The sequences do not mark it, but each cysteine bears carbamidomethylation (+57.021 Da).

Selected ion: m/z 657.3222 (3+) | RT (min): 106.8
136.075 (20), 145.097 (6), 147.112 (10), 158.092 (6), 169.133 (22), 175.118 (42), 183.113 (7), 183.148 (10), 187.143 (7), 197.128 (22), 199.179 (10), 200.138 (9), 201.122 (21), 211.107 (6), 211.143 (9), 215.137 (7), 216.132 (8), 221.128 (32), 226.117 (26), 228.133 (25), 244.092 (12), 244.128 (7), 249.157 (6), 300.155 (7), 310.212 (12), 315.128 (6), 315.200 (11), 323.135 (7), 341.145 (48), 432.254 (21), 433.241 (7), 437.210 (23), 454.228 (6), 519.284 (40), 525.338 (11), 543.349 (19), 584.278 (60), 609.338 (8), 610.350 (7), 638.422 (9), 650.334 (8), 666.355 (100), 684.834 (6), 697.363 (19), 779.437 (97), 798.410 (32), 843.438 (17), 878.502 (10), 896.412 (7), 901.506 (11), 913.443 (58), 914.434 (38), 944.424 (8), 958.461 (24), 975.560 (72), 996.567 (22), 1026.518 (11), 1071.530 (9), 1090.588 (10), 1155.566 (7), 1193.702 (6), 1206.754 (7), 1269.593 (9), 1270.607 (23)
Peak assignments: 175.118 y1; 437.210 y3; 584.278 y4; 697.363 y5; 798.410 y6; 913.443 y7; 1026.518 y8; 1155.566 y9; 1269.593 y10; 228.133 b2; 944.424 b8; 158.092 y1-NH3; 896.412 y7-NH3; 211.107 b2-NH3; 684.834 b12-H2O++; 200.138 a2
Ranked matches:
1) VQTEDKNEIDTLFFDR, probability 0.99
Chemical formula: C86H132N22O31
Theoretical neutral mass: 1968.9429 Da
Matched intensity: 26%
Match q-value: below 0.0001
Protein: Protein ABHD16A,Protein ABHD16B (MEDL_22291, A0A8S3RP73)
Taxon: Mytilus edulis
Order taken from the database: V1-Q2, T3-K6, F14-D15

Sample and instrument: The sample was taken from Mytilus edulis. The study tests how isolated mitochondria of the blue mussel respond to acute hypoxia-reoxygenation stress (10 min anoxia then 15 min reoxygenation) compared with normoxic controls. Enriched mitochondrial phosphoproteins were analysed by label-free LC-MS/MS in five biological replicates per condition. The sample: material: digestive gland mitochondria; extract: phosphoprotein enrichment; treatment: normoxic control. Proteolysis: trypsin. Which instrument? Q Exactive.